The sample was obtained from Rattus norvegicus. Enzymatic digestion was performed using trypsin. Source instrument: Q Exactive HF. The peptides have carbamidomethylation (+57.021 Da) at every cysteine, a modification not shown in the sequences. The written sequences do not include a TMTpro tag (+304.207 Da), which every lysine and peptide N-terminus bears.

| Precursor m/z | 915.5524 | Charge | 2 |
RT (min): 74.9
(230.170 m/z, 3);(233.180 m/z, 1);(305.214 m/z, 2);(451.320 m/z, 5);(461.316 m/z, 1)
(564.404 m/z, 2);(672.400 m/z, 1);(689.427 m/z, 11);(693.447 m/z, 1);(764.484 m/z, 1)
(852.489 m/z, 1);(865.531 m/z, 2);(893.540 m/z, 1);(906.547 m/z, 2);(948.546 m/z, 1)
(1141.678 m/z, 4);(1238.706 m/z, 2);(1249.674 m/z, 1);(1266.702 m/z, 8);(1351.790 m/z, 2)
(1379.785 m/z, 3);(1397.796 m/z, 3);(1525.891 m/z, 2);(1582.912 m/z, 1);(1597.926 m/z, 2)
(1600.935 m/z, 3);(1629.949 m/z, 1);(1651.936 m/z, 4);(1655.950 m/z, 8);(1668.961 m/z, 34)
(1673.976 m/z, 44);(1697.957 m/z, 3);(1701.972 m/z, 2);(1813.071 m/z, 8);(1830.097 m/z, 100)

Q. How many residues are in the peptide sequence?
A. Residue count: 10.

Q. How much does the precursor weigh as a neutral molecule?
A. The m/z less the proton mass (1.00728), all multiplied by 2, is 1829.090 Da.

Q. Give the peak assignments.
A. 451.320 (y1 +K), 564.404 (y2 +I), 693.447 (y3 +E), 764.484 (y4 +A), 865.531 (y5 +T), 1141.678 (y7 +YI), 461.316 (b1 +R), 689.427 (b3 +LD), 852.489 (b4 +Y), 1266.702 (b8), 1379.785 (b9 +I), 1238.706 (y8-18), 1351.790 (y9-18), 672.400 (b3-17), 948.546 (b5-17), 1249.674 (b8-17), 906.547 (prec-18^2), 1830.097 (prec), 305.214 (intact tag)

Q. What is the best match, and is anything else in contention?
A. RLDYITAEIK
Confidence: confident, 99%
Also possible: none

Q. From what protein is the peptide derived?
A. Prefoldin subunit 6 (Pfdn6, F7EQJ2), residues 79 to 88.